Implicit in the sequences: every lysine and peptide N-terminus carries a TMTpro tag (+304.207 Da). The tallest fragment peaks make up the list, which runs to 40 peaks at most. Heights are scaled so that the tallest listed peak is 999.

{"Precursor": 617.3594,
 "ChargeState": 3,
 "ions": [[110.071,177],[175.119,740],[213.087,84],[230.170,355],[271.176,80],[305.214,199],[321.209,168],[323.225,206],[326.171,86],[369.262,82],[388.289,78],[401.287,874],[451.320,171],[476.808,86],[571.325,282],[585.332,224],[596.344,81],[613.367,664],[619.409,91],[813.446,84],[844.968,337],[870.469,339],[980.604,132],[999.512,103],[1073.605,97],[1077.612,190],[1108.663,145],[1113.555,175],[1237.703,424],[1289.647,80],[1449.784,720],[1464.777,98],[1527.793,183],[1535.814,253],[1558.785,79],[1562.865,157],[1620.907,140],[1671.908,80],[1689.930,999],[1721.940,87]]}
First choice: KNEGAEPDLIR
Probability correct: 99%
Lower-ranked matches: nothing close
PTMs: only the fixed ones; Theoretical neutral mass: 1849.0555 Da; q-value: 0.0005; Organism: Mus musculus; Observed mass: 1849.056 Da; Peptide ends: one end was not made by the enzyme; Residues whose order the peaks leave open: P7-D8
Labelled peaks: 175.119 is y1, 213.087 is int(PD), 271.176 is y2-NH3, 305.214 is whole tag, 326.171 is int(PDL), 369.262 is b1++, 401.287 is y3, 596.344 is y5-NH3, 613.367 is y5, 813.446 is y7, 870.469 is y8, 980.604 is b3, 999.512 is y9, 1108.663 is b5, 1113.555 is y10, 1237.703 is b6, 1449.784 is b8, 1562.865 is b9

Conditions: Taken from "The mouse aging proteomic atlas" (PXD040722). The sample derives from Mus musculus. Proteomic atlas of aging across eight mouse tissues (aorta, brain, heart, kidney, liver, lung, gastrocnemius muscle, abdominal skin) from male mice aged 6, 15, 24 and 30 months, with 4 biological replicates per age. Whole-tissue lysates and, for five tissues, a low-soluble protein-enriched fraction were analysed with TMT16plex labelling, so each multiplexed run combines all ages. Sample conditions: strain: C57BL/6J; genotype: wild type; mixed in run: ages 6, 15, 24 and 30 months. Digestion of the proteins employed trypsin. Acquired on Orbitrap Fusion Lumos.